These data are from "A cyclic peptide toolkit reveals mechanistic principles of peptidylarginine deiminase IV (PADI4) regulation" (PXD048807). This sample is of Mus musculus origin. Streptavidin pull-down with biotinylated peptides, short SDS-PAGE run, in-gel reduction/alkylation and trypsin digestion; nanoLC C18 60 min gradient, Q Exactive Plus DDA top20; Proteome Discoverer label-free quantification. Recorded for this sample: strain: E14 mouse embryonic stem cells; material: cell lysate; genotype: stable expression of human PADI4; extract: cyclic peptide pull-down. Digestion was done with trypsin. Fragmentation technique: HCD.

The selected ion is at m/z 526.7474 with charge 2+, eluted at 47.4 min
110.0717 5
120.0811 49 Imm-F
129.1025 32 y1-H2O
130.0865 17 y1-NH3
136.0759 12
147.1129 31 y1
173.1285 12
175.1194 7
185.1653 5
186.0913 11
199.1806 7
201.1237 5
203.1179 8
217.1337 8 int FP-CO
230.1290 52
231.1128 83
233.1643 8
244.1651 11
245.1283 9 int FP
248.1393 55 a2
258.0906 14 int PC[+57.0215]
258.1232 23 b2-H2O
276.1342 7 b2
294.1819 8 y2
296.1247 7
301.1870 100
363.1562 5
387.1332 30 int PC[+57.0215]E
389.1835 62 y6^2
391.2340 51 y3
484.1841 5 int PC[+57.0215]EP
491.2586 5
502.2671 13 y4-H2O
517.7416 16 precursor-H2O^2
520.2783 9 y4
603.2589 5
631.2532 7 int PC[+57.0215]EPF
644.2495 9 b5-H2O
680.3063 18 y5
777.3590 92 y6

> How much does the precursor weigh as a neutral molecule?
The m/z less the proton mass (1.00728), all multiplied by 2, is 1051.480 Da.

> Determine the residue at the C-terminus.
Lysine [K].

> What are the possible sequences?
* QFPC[+57.0215]EPFK, probability 99%

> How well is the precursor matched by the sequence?
The calculated m/z comes out at 526.7471, for an error of +0.5 ppm.

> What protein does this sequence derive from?
Aspartate--tRNA ligase, cytoplasmic (Dars1, Q922B2), residues 331 to 338.

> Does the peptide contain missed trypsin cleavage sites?
Zero missed sites.